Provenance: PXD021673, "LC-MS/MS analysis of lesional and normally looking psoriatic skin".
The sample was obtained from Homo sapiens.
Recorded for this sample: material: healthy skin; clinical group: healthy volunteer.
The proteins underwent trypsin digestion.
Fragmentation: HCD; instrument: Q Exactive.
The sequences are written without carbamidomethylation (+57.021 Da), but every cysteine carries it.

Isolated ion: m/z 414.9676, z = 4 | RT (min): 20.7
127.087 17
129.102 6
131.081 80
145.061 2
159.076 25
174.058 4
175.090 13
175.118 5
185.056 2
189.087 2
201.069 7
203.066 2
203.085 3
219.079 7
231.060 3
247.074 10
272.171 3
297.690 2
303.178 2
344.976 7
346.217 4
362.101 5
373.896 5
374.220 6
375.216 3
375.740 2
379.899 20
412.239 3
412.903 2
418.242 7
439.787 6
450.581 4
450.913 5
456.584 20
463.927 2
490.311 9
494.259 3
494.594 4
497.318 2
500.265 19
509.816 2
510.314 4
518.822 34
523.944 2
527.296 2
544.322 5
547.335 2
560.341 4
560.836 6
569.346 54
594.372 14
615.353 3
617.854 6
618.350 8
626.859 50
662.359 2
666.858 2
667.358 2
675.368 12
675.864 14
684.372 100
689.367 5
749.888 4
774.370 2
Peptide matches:
* SAMDDTGTKRPPKPR	confident
Molecular formula: C68H117N23O23S; Calculated mass: 1655.8413 Da; Mass error: -0.0 ppm; Protein's organism: Homo sapiens; Precursor neutral mass: 1655.841 Da; Order not shown by the fragments: P12-K13
Identified fragments: 175.12 y1, 272.17 y2, 497.32 y4, 594.37 y5, 297.69 y5++, 375.74 y6++, 439.79 y7++, 490.31 y8++, 518.82 y9++, 346.22 y9+++, 569.35 y10++, 379.90 y10+++, 626.86 y11++, 418.24 y11+++, 684.37 y12++, 456.58 y12+++, 749.89 y13++, 500.27 y13+++, 523.94 y14+++, 159.08 b2, 509.82 y9-H2O++, 510.31 y9-NH3++, 560.34 y10-H2O++, 560.84 y10-NH3++, 617.85 y11-H2O++, 618.35 y11-NH3++, 675.37 y12-H2O++, 675.86 y12-NH3++, 131.08 a2, 175.09 int. AM-CO, 203.07 int. DD-CO, 203.09 int. AM, 219.08 int. MD-CO, 231.06 int. DD, 247.07 int. MD, 362.10 int. MDD